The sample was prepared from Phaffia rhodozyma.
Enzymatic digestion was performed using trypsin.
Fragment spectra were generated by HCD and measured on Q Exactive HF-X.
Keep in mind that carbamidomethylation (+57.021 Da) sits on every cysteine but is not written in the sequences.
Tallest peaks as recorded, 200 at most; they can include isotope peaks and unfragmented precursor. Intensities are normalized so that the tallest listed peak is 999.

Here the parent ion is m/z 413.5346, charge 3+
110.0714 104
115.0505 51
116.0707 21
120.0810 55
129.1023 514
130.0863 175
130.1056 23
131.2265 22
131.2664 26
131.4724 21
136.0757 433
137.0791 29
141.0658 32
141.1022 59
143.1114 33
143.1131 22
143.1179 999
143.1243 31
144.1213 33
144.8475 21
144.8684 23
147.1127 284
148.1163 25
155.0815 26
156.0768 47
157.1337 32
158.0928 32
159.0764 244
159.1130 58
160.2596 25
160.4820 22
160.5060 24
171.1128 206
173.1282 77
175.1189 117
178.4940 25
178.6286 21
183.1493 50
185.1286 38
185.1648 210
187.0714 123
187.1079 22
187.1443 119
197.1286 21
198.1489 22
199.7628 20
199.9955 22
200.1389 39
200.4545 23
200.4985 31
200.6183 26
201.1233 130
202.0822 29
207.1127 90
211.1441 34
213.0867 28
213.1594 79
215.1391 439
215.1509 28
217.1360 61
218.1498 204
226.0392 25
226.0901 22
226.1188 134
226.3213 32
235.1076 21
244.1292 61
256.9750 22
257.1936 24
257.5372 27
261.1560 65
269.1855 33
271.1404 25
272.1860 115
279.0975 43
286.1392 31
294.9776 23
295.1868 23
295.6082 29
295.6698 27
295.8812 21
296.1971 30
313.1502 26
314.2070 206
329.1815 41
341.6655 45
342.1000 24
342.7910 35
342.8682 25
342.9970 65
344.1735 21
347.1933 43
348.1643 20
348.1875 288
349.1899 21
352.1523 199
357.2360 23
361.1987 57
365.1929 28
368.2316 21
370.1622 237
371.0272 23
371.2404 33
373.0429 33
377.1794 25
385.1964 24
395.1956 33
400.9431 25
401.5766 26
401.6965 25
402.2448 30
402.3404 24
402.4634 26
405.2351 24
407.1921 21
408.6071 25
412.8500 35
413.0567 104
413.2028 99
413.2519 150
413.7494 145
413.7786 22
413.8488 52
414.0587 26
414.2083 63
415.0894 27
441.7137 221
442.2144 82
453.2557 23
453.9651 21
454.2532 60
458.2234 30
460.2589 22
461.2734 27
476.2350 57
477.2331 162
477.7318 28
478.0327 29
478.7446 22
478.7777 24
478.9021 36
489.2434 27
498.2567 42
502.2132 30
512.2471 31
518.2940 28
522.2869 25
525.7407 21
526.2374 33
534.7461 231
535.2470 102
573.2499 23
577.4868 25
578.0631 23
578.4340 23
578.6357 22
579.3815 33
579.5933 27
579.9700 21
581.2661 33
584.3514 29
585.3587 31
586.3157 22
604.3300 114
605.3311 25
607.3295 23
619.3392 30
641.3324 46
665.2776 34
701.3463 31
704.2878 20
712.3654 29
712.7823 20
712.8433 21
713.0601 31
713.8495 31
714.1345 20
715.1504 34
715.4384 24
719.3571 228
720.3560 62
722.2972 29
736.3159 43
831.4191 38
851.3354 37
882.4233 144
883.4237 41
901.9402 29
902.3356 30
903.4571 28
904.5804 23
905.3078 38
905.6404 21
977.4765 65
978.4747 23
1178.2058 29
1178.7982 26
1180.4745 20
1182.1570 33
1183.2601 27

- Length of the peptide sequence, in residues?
  11 residues long.

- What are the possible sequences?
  {"GLDAYDKEEAK": 0.99}

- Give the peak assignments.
  129.1023 = y1-H2O, 130.0863 = y1-NH3, 130.1056 = y1-H2O isotope, 136.0757 = imm(Y), 137.0791 = imm(Y) isotope, 143.1179 = a2, 144.1213 = a2 isotope, 147.1127 = y1, 148.1163 = y1 isotope, 159.0764 = int DA-CO, 171.1128 = b2, 187.0714 = int DA, 200.1389 = y2-H2O, 201.1233 = y2-NH3, 207.1127 = int AY-CO, 218.1498 = y2, 235.1076 = int AY, 244.1292 = int DK, 279.0975 = int YD, 286.1392 = b3, 329.1815 = y3-H2O, 347.1933 = y3, 407.1921 = int YDK, 441.7137 = y7++, 442.2144 = y7++ isotope, 458.2234 = y4-H2O, 476.2350 = y4, 477.2331 = y8++, 477.7318 = y8++ isotope, 502.2132 = int DKEE, 525.7407 = y9-H2O++, 526.2374 = y9-NH3++, 534.7461 = y9++, 535.2470 = y9++ isotope, 586.3157 = y5-H2O, 604.3300 = y5, 605.3311 = y5 isotope, 701.3463 = y6-H2O, 719.3571 = y6, 720.3560 = y6 isotope, 882.4233 = y7, 883.4237 = y7 isotope

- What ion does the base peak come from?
  m/z 143.1179 = a2; the first 2 residues (GL), charge 1+, minus CO.